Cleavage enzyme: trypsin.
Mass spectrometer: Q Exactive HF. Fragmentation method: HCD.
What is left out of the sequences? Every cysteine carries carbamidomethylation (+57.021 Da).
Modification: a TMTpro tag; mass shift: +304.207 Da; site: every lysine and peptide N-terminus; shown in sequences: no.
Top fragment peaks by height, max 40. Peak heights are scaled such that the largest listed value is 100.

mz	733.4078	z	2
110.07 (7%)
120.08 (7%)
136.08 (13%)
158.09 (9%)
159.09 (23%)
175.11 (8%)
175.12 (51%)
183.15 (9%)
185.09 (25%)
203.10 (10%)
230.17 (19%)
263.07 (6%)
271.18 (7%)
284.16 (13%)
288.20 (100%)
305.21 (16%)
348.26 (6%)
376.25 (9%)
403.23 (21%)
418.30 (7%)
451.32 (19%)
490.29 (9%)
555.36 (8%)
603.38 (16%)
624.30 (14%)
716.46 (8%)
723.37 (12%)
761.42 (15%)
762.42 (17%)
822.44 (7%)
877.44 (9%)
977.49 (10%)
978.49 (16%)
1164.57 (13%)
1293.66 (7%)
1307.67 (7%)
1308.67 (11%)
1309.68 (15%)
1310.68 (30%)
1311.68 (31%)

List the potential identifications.
AGGIITMDDLR
Chance of being right: 0.99
Lower-ranked matches: none found

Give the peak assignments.
- 288.20: y2
- 175.12: y1
- 403.23: y3
- 305.21: whole tag
- 603.38: b4
- 376.25: b1
- 158.09: y1-NH3
- 490.29: b3
- 716.46: b5
- 271.18: y2-NH3
- 348.26: a1

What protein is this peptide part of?
Glutathione hydrolase 3 (GGT3, Q9M0G0), residues 285 to 295 (other genes whose proteins hold it: 2).

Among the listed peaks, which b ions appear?
b1, b3, b4 and b5.

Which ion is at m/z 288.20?
m/z 288.20 represents y2, namely the last 2 residues (LR), charge 1+.

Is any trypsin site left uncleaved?
Zero missed sites.